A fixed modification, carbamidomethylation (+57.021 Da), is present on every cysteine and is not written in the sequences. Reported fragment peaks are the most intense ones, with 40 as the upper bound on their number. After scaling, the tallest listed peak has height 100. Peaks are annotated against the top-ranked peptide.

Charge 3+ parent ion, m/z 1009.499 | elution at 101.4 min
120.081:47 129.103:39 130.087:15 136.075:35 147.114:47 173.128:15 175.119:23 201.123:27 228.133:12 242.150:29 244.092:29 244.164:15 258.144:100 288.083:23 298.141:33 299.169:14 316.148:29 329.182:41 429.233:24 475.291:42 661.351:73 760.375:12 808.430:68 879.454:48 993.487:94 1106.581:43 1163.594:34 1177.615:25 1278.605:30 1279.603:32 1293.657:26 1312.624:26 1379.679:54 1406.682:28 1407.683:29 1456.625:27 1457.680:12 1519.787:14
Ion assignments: 147.114 -> y1 +K; 475.291 -> y4 +SLQ; 661.351 -> y6 +GE; 808.430 -> y7 +F; 879.454 -> y8 +A; 993.487 -> y9 +N; 1106.581 -> y10 +I; 1177.615 -> y11 +A; 1379.679 -> y13 +SD; 258.144 -> b3 +SGL; 329.182 -> b4 +A; 1163.594 -> b11; 1278.605 -> b12 +D; 1406.682 -> b13 +Q; 760.375 -> b14++ +L; 129.103 -> y1-H2O; 130.087 -> y1-NH3; 173.128 -> SL-CO internal; 201.123 -> SL internal; 228.133 -> QV internal; 242.150 -> QL internal; 244.092 -> DQ internal; 299.169 -> AQV internal; 120.081 -> imm(F); 1279.603 -> b12 isotope; 1407.683 -> b13 isotope
Sequence: SGLAQVNQHDIDQLQSDAINAFGESLQK, 0.99
Modifications: none
Chemical formula: C128H204N38O47
Theoretical neutral mass: 3025.4741 Da
Share of listed intensity explained: 78%
Backbone bonds with an ion: 15 of 27
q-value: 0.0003
Protein: Nucleoporin 205 (Nup205, A0A8I5ZJ67)
Residues: 1987-2014
Neutral mass: 3025.475 Da
Residues whose order the peaks leave open: S1-L3, Q5-I11, S16-D17, G23-E24, S25-Q27

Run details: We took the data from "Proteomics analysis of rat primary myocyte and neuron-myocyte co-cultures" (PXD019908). Sample source (organism): Rattus norvegicus. Sample conditions: material: neonatal cardiomyocyte and sympathetic neuron co-culture cells; treatment: co-culture with sympathetic stellate neurons. Proteins were proteolysed with trypsin. MS instrument: Q Exactive.